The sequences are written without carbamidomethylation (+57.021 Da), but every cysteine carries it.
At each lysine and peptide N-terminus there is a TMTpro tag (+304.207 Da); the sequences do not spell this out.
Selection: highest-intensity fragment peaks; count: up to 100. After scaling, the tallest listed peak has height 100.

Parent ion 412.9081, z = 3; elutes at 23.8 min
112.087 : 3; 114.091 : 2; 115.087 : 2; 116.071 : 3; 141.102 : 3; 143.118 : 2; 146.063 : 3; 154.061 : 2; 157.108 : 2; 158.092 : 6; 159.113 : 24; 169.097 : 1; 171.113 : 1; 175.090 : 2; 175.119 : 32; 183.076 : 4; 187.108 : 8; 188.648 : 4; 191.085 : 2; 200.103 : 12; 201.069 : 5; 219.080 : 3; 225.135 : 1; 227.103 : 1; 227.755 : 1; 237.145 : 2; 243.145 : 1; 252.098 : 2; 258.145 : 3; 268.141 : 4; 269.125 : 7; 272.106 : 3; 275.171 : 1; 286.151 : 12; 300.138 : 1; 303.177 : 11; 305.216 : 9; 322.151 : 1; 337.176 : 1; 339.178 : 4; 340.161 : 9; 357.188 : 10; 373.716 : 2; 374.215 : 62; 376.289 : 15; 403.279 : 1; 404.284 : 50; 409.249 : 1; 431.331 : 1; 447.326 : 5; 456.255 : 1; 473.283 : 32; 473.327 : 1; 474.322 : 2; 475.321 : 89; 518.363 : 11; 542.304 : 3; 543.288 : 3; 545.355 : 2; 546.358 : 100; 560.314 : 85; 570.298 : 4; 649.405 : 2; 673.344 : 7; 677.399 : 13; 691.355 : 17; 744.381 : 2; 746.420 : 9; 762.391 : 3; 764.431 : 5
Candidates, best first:
- VAAMSVAQR | 0.99
Mods: only the fixed ones
Elemental formula: C46[13C]7H94N14[15N]2O15S
Monoisotopic mass: 1235.6981 Da
Precursor mass error: +3.5 ppm
Intensity explained: 90%
Backbone bonds with an ion: 8 of 8
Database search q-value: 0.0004
Protein: ATP-dependent RNA helicase DHX15 (DHX15, O43143)
Organism: Homo sapiens
Assigned peaks:
m/z 112.09: imm R-NH3
m/z 143.12: internal VA-CO
m/z 157.11: y1-H2O
m/z 158.09: y1-NH3
m/z 159.11: internal SV-CO
m/z 169.10: internal SV-H2O
m/z 171.11: internal VA
m/z 175.12: y1
m/z 187.11: internal SV
m/z 191.09: internal MS-CO
m/z 200.10: internal AQ
m/z 201.07: internal MS-H2O
m/z 219.08: internal MS
m/z 237.15: y4 2+
m/z 258.15: internal SVA
m/z 286.15: y2-NH3
m/z 303.18: y2
m/z 305.22: whole tag
m/z 337.18: y6-H2O 2+
m/z 357.19: y3-NH3
m/z 374.22: y3
m/z 376.29: a1
m/z 404.28: b1
m/z 447.33: a2
m/z 456.26: y4-NH3
m/z 473.28: y4
m/z 475.32: b2
m/z 518.36: a3
m/z 542.30: y5-H2O
m/z 543.29: y5-NH3
m/z 546.36: b3
m/z 560.31: y5
m/z 649.41: a4
m/z 673.34: y6-H2O
m/z 677.40: b4
m/z 691.36: y6
m/z 744.38: y7-H2O
m/z 746.42: b5-H2O
m/z 762.39: y7
m/z 764.43: b5

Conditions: Biological source: Homo sapiens. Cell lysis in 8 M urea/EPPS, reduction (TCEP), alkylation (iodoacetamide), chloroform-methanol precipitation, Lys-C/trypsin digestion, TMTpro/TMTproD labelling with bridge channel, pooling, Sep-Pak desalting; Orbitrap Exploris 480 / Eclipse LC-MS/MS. Sample conditions: material: cells. Enzyme: trypsin. How were the ions fragmented? By HCD.